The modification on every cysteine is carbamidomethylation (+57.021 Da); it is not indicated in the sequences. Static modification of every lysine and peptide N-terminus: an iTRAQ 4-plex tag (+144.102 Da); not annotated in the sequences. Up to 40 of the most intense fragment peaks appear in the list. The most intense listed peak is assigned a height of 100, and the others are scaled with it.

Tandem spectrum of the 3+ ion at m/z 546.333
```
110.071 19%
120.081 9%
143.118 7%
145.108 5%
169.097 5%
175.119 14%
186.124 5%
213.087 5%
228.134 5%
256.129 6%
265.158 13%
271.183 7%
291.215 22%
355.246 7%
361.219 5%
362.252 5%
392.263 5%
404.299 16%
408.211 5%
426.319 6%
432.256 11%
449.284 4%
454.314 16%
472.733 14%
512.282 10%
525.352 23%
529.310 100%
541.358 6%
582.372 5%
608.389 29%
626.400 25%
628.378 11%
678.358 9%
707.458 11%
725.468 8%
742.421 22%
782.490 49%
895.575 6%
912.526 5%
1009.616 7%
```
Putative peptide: PLVATVGLNVPASVR (prob. 0.99)
Modified residues: only the fixed ones
Elemental formula: C71[13C]3H129N20[15N]O20
Intensity explained: 74%
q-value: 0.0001
Taxon: Mus musculus
Neutral mass: 1635.977 Da
Order taken from the database: P1-L2, S13-V14
Fragment annotation:
- 145.108: intact tag
- 169.097: internal-PA
- 175.119: y1
- 228.134: internal-LN
- 256.129: internal-PAS
- 265.158: y5++
- 355.246: b2
- 361.219: y3
- 426.319: a3
- 432.256: y4
- 454.314: b3
- 512.282: y5-NH3
- 525.352: b4
- 529.310: y5
- 608.389: b5-H2O
- 626.400: b5
- 628.378: y6
- 707.458: b6-H2O
- 725.468: b6
- 742.421: y7
- 782.490: b7
- 895.575: b8
- 912.526: y9
- 1009.616: b9

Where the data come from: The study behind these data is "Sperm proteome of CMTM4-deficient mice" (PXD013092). Biological source: Mus musculus. Recorded for this sample: material: sperm; itraq mix: Cmtm4 knockout and wild type. The peptides result from digestion with trypsin. The instrument in this experiment was Q Exactive.